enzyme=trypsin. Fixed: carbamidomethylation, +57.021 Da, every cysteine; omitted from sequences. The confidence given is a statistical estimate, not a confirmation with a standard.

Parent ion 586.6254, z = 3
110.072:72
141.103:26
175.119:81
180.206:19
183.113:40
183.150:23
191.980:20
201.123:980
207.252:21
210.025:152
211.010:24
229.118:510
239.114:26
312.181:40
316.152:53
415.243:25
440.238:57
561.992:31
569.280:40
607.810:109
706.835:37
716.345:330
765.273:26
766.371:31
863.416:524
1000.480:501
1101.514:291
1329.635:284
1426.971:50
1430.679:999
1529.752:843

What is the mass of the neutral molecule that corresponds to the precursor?
Result 1756.854 Da; calc: (m/z − 1.00728) × 3.

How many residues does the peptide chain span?
The peptide is 14 residues long.

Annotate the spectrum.
y11 at 1430.679; a2 at 201.123; y12 at 1529.752; y6 at 863.416; b2 at 229.118; y7 at 1000.480; y5 at 716.345; y8 at 1101.514; y10 at 1329.635; y9++ at 607.810; y1 at 175.119; immonium H at 110.072; y3 at 440.238; int. VTD at 316.152; y2 at 312.181; y4 at 569.280; y11-H2O++ at 706.835; int. TH at 239.114

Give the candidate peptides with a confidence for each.
DLVTDLTHFFEQHR [near certain]

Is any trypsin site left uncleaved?
Count: 0.

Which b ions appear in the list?
b2.

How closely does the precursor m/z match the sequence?
The calculated m/z is 586.6250, so the error is +0.6 ppm.